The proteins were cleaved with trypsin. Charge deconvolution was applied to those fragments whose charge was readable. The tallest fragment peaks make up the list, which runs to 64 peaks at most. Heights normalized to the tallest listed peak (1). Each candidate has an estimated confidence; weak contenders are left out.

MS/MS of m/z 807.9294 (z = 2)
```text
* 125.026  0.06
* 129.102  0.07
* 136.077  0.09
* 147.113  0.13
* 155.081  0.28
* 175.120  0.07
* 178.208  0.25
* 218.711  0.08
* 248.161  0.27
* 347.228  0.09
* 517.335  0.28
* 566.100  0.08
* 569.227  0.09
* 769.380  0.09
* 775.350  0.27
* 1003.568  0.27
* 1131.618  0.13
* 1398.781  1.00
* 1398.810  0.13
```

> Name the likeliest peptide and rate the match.
#1 SEPGLQQNMIGIVTK	99%

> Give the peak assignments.
1398.78 is y13, 155.08 is PG internal, 517.34 is y5, 248.16 is y2, 1003.57 is y9, 147.11 is y1, 1131.62 is y10, 347.23 is y3, 129.10 is y1-H2O

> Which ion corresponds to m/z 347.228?
m/z 347.228 represents y3, namely the last 3 residues (VTK), charge 1+.

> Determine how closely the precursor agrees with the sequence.
Theoretical m/z = 807.9296, thus error = -0.3 ppm.

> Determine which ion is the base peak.
The signal at m/z 1398.781 corresponds to y13, namely the last 13 residues (PGLQQNMIGIVTK), charge 1+.

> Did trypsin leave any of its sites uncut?
None were missed.